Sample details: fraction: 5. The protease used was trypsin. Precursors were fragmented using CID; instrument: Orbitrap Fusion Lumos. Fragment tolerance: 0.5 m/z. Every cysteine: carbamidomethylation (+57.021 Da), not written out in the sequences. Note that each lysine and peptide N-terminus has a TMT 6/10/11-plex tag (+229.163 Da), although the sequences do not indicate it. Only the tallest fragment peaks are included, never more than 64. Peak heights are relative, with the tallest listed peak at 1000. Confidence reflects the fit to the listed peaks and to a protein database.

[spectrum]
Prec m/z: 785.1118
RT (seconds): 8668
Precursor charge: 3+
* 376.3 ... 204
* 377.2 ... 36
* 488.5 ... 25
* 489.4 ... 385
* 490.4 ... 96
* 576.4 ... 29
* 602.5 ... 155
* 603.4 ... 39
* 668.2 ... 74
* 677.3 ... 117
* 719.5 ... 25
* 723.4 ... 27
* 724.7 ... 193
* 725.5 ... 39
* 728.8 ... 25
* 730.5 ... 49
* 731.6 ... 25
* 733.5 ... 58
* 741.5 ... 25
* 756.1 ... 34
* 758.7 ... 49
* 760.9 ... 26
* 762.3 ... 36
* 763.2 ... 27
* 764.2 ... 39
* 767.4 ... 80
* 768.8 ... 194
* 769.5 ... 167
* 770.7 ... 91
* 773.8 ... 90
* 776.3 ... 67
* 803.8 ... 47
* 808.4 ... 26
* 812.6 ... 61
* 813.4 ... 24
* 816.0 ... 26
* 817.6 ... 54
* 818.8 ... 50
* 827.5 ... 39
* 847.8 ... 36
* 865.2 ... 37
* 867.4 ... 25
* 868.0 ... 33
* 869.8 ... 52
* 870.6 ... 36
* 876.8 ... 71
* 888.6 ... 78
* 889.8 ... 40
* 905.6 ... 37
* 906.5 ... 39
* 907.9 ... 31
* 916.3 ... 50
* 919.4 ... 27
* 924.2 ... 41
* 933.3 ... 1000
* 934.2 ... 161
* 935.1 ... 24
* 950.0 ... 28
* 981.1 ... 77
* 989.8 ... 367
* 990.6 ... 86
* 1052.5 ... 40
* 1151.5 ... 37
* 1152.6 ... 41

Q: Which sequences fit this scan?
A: VTMENTFVNSLASQIIK (confidence 0.99)

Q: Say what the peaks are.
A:
| m/z | ion |
|---|---|
| 376.3 | y1 |
| 377.2 | y1 iso1 |
| 489.4 | y2 |
| 490.4 | y2 iso1 |
| 602.5 | y3 |
| 603.4 | y3 iso1 |
| 677.3 | b10^2+ |
| 724.7 | b11-H2O^2+ or y11^2+ |
| 730.5 | y4 |
| 731.6 | y4 iso1 |
| 768.8 | b12^2+ |
| 817.6 | y5 |
| 888.6 | y6 |
| 889.8 | y6 iso1 |
| 933.3 | b15^2+ |
| 989.8 | b16^2+ |
| 1052.5 | b7 |
| 1151.5 | b8 |

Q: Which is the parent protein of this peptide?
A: HEAT repeat-containing protein 1 (HEATR1, Q9H583), residues 272 to 288.

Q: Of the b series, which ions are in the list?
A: b7, b8, b10, b12, b15 and b16.

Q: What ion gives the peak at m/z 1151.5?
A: mz=1151.5; ion=b8; description=the first 8 residues (VTMENTFV), charge 1+

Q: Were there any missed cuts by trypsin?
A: None present.